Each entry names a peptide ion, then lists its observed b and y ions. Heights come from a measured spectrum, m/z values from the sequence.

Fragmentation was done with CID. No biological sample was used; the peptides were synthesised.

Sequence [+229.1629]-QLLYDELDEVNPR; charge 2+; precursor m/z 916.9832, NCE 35
  272.172 : 0.08 (y2)
  358.229 : 0.34 (b1)
  386.215 : 0.05 (y3)
  471.313 : 0.31 (b2)
  485.283 : 0.22 (y4)
  486.243 : 0.02 (y8(2+))
  584.397 : 0.41 (b3)
  614.326 : 0.98 (y5)
  729.353 : 0.12 (y6)
  747.460 : 0.28 (b4)
  842.437 : 0.26 (y7)
  862.487 : 1.00 (b5)
  971.479 : 0.88 (y8)
  991.530 : 0.24 (b6)
  1086.506 : 0.29 (y9)
  1104.614 : 0.17 (b7)
  1219.641 : 0.79 (b8)
  1249.570 : 0.47 (y10)
  1348.683 : 0.20 (b9)
  1362.654 : 0.42 (y11)
  1447.752 : 0.08 (b10)
  1475.738 : 0.33 (y12)
  1561.795 : 0.10 (b11)
  1658.848 : 0.02 (b12)

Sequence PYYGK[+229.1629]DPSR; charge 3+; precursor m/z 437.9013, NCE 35
  175.119 : 0.05 (y1)
  261.123 : 0.19 (b2)
  262.151 : 0.03 (y2)
  359.204 : 0.65 (y3)
  416.248 : 0.23 (y5(2+))
  419.737 : 0.09 (b5(2+))
  424.187 : 0.08 (b3)
  444.759 : 0.09 (y6(2+))
  474.231 : 0.04 (y4)
  477.250 : 0.70 (b6(2+))
  481.208 : 0.02 (b4)
  525.776 : 0.04 (b7(2+))
  526.290 : 1.00 (y7(2+))
  569.293 : 0.03 (b8(2+))
  607.822 : 0.44 (y8(2+))

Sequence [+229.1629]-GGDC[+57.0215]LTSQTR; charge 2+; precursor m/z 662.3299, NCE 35
  276.167 : 0.42 (y2)
  287.192 : 0.09 (b1)
  344.213 : 0.06 (b2)
  404.225 : 0.13 (y3)
  433.213 : 0.06 (y7(2+))
  459.240 : 0.79 (b3)
  490.727 : 0.19 (y8(2+))
  491.257 : 0.59 (y4)
  519.238 : 0.03 (y9(2+))
  592.305 : 0.10 (y5)
  619.271 : 0.27 (b4)
  705.389 : 0.16 (y6)
  732.355 : 0.22 (b5)
  833.402 : 0.14 (b6)
  865.420 : 1.00 (y7)
  920.435 : 0.08 (b7)
  980.447 : 0.04 (y8)
  1037.468 : 0.02 (y9)
  1048.493 : 0.18 (b8)
  1149.541 : 0.26 (b9)

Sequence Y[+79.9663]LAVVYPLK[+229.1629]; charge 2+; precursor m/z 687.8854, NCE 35
  357.121 : 0.06 (b2)
  375.242 : 0.06 (y4(2+))
  376.276 : 0.85 (y1)
  424.776 : 0.01 (y5(2+))
  428.158 : 0.19 (b3)
  474.310 : 0.08 (y6(2+))
  489.360 : 0.32 (y2)
  509.829 : 0.03 (y7(2+))
  527.227 : 0.29 (b4)
  566.371 : 0.04 (y8(2+))
  586.413 : 0.77 (y3)
  626.295 : 0.68 (b5)
  749.476 : 1.00 (y4)
  789.358 : 0.51 (b6)
  848.544 : 0.46 (y5)
  886.411 : 0.06 (b7)
  947.613 : 0.07 (y6)
  999.495 : 0.17 (b8)
  1018.650 : 0.07 (y7)

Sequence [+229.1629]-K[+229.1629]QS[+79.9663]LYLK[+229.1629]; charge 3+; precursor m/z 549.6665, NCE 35
  188.642 : 0.02 (y1(2+))
  294.218 : 0.24 (b1(2+))
  358.247 : 0.64 (b2(2+))
  376.276 : 0.60 (y1)
  383.257 : 0.01 (y4(2+))
  441.746 : 0.12 (b3(2+))
  466.756 : 0.05 (y5(2+))
  489.360 : 0.80 (y2)
  498.288 : 0.07 (b4(2+))
  530.786 : 0.46 (y6(2+))
  579.820 : 1.00 (b5(2+))
  587.428 : 0.34 (b1)
  636.362 : 0.54 (b6(2+))
  652.423 : 0.72 (y3)
  715.487 : 0.04 (b2)
  765.507 : 0.96 (y4)
  932.506 : 0.04 (y5)

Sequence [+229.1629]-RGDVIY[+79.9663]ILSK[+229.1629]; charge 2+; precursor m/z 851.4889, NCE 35
  376.276 : 0.82 (y1)
  386.271 : 0.31 (b1)
  443.293 : 0.09 (b2)
  463.308 : 0.30 (y2)
  507.255 : 0.03 (b6(2+))
  523.298 : 0.03 (y6(2+))
  558.320 : 1.00 (b3)
  563.797 : 0.08 (b7(2+))
  576.392 : 0.20 (y3)
  620.339 : 0.08 (b8(2+))
  630.346 : 0.03 (y8(2+))
  657.388 : 0.19 (b4)
  658.857 : 0.07 (y9(2+))
  663.855 : 0.05 (b9(2+))
  689.476 : 0.15 (y4)
  770.472 : 0.14 (b5)
  932.506 : 0.15 (y5)
  1013.502 : 0.19 (b6)
  1045.590 : 0.23 (y6)
  1126.586 : 0.10 (b7)
  1144.658 : 0.62 (y7)
  1239.670 : 0.14 (b8)
  1259.685 : 0.24 (y8)
  1316.706 : 0.23 (y9)
  1326.702 : 0.10 (b9)